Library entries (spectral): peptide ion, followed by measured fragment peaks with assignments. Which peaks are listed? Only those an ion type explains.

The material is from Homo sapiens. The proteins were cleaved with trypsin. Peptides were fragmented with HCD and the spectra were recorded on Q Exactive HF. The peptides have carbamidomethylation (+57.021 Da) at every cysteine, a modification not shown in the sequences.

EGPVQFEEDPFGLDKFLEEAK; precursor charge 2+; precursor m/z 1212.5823
169.1335 <15> "internal PV-CO"
197.1289 <5> "internal PV"
218.1500 <10> "y2"
266.1143 <11> "b3-H2O"
284.1245 <6> "b3"
325.1879 <13> "internal PVQ"
329.1823 <6> "y3-H2O"
347.1936 <6> "y3"
355.1981 <12> "a4"
365.1828 <18> "b4-H2O"
382.2090 <9> "internal GPVQ"
383.1936 <6> "b4"
476.2360 <11> "y4"
493.2431 <16> "b5-H2O"
494.2296 <7> "b5-NH3"
511.2511 <10> "b5"
530.2625 <7> "internal PFGLD"
589.3205 <9> "y5"
640.3076 <14> "b6-H2O"
641.3022 <8> "b6-NH3"
658.3291 <9> "b6"
736.3882 <12> "y6"
787.3651 <6> "b7"
864.4871 <17> "y7"
916.4016 <6> "b8"
979.5095 <12> "y8"
1012.9917 <8> "y17-NH3²⁺"
1021.4908 <6> "y17²⁺"
1031.4341 <15> "b9"
1119.5582 <7> "y19²⁺"
1149.6147 <15> "y10"
1203.5896 <22> "precursor-H2O²⁺"
1204.0829 <36> "precursor-NH3²⁺"
1296.6747 <6> "y11"
1375.7250 <7> "y12-H2O"
1393.7395 <100> "y12"
1508.7710 <17> "y13"
1637.8109 <14> "y14"
1766.8558 <16> "y15"
1767.8477 <19> "y15 isotope"
1913.9401 <22> "y16"
2024.9667 <7> "y17-NH3"
Assignment confidence: near certain, 99%

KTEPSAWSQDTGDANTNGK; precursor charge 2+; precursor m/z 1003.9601
204.1343 <25> "y2"
212.1397 <8> "b2-H2O"
213.1232 <9> "b2-NH3"
256.1297 <12> "internal PSA"
301.1506 <9> "y3-NH3"
318.1787 <32> "y3"
341.1832 <9> "b3-H2O"
359.1929 <41> "b3"
419.2256 <28> "y4"
442.2096 <11> "internal PSAW"
516.2449 <8> "y5-NH3"
533.2672 <19> "y5"
543.2760 <12> "b5"
596.3041 <9> "b6-H2O"
604.3066 <49> "y6"
614.3150 <27> "b6"
719.3316 <9> "y7"
776.3525 <25> "y8"
782.3841 <9> "b7-H2O"
800.3936 <37> "b7"
816.3558 <10> "y16-NH3²⁺"
824.8632 <34> "y16²⁺"
877.4008 <51> "y9"
887.4261 <11> "b8"
931.4080 <9> "y18-NH3²⁺"
939.9230 <10> "y18²⁺"
975.4025 <8> "y10-NH3"
992.4300 <29> "y10"
994.9527 <41> "precursor-H2O²⁺"
995.4502 <100> "precursor-NH3²⁺"
1015.4846 <14> "b9"
1103.4603 <10> "y11-NH3"
1120.4941 <17> "y11"
1130.5133 <36> "b10"
1190.4818 <14> "y12-NH3"
1207.5211 <70> "y12"
1231.5454 <9> "b11"
1376.5840 <10> "y13-NH3"
1393.5959 <45> "y13"
1403.6104 <32> "b13"
1464.6525 <15> "y14"
1474.6639 <11> "b14"
1551.6879 <11> "y15"
1588.7036 <16> "b15"
1648.7239 <72> "y16"
Assignment confidence: near certain, 99%